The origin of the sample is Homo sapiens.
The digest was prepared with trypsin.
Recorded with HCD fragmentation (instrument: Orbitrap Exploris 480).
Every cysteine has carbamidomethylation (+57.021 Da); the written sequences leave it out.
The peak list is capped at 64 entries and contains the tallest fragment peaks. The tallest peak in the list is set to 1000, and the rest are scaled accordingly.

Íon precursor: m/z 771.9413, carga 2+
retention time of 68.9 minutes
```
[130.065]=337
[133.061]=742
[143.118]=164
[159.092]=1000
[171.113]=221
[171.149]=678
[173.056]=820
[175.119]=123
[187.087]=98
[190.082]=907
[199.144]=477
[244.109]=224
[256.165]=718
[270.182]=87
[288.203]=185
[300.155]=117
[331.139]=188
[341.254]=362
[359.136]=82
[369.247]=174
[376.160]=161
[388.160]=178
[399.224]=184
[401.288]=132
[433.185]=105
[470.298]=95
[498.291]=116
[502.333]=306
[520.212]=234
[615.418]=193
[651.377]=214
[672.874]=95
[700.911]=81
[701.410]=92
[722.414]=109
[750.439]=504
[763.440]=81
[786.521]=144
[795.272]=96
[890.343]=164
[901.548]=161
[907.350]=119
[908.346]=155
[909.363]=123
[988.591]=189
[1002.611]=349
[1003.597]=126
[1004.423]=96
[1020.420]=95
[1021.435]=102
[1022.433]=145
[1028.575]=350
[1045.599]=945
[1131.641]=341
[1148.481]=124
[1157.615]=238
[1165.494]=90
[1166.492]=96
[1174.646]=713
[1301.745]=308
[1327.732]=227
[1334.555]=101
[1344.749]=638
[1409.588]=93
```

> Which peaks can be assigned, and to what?
175.119 -> y1 +R; 288.203 -> y2 +L; 401.288 -> y3 +I; 502.333 -> y4 +T; 615.418 -> y5 +L; 786.521 -> y6 +K(carb); 901.548 -> y7 +D; 988.591 -> y8 +S; 1045.599 -> y9 +G; 1174.646 -> y10 +E; 1344.749 -> y12 +GL; 672.874 -> y12++; 722.414 -> y13++ +V; 199.144 -> b2 +VV; 256.165 -> b3 +G; 369.247 -> b4 +L; 498.291 -> b5 +E; 1028.575 -> y9-NH3; 1157.615 -> y10-NH3; 1327.732 -> y12-NH3; 171.149 -> a2; 341.254 -> a4; 470.298 -> a5; 763.440 -> parent-NH3++; 143.118 -> GL-CO internal; 171.113 -> GL internal; 270.182 -> VGL internal; 300.155 -> GLE internal; 399.224 -> VGLE internal

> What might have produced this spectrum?
VVGLEGSDK(carb)LTILR (fairly high)

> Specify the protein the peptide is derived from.
Ficolin-1 (FCN1, O00602), residues 38 to 51.

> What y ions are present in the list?
y1, y2, y3, y4, y5, y6, y7, y8, y9, y10, y12 and y13.

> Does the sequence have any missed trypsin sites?
None.